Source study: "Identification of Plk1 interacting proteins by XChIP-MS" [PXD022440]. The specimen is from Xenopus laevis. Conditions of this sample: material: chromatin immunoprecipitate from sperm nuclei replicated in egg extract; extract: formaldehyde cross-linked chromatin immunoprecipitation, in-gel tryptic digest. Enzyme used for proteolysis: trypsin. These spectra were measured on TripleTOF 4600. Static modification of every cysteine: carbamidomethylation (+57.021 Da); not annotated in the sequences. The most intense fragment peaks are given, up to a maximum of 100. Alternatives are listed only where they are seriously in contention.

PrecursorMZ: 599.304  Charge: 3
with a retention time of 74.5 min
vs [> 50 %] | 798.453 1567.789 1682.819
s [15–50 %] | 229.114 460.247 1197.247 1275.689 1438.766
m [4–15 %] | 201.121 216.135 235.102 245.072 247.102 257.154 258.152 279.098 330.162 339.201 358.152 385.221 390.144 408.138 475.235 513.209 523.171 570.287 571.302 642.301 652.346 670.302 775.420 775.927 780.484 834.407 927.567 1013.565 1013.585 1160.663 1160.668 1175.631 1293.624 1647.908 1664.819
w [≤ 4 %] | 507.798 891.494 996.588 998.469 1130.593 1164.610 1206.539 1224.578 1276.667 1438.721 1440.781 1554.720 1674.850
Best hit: IDEYDFSKPLQGQQK
Assignment confidence: 99%
Elemental formula: C80H122N20O27; Explained intensity: 61%; Bond coverage: 8 of 14; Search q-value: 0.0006
Identified fragments: {"201.121": "a2", "216.135": "internal SK", "229.114": "b2", "279.098": "internal YD", "330.162": "a3", "385.221": "y3-H2O", "460.247": "y4", "523.171": "internal DEYD", "652.346": "internal PLQGQQ", "798.453": "y7", "998.469": "b8", "1013.565": "y9", "1160.663": "y10", "1275.689": "y11", "1438.721": "y12", "1567.789": "y13", "1664.819": "y14-H2O", "1682.819": "y14"}